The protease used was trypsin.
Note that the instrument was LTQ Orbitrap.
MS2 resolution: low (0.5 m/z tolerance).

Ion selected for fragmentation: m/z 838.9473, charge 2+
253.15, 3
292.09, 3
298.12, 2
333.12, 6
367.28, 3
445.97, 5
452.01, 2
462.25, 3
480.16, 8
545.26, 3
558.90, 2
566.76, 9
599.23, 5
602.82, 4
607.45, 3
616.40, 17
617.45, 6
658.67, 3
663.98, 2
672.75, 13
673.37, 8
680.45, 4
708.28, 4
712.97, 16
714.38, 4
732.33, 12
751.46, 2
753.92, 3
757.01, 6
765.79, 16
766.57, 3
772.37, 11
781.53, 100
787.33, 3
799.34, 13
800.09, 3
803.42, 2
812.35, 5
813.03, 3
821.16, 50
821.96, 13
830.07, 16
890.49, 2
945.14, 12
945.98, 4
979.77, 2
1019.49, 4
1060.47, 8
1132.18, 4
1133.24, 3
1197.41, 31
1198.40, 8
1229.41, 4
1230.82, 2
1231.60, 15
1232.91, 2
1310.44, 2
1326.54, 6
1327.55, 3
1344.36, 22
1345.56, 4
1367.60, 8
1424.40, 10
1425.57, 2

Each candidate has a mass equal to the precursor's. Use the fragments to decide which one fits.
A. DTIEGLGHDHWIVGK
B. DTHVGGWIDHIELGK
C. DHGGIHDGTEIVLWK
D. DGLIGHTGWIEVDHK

Which one? C, DHGGIHDGTEIVLWK. The b and y ion matches total 3 for A, 8 for B, 28 for C and 3 for D.

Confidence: secure
Identified fragments: 253.15 b(2); 292.09 b(3)-18; 333.12 y(2); 452.01 a(5); 462.25 b(5)-18; 480.16 b(5); 545.26 y(4); 566.76 b(11)^2+; 616.40 b(12)^2+; 672.75 b(13)^2+; 712.97 y(13)^2+; 714.38 b(7)-18; 732.33 b(7); 765.79 b(14)^2+; 772.37 y(14)-18^2+; 781.53 y(14)^2+; 787.33 y(6); 830.07 parent-18^2+; 890.49 b(9); 1019.49 b(10); 1060.47 y(9); 1197.41 y(10); 1198.40 y(10) iso1; 1231.60 b(12); 1326.54 b(13)-18; 1327.55 b(13)-18 iso1; 1344.36 b(13); 1367.60 y(12); 1424.40 y(13); 1425.57 y(13) iso1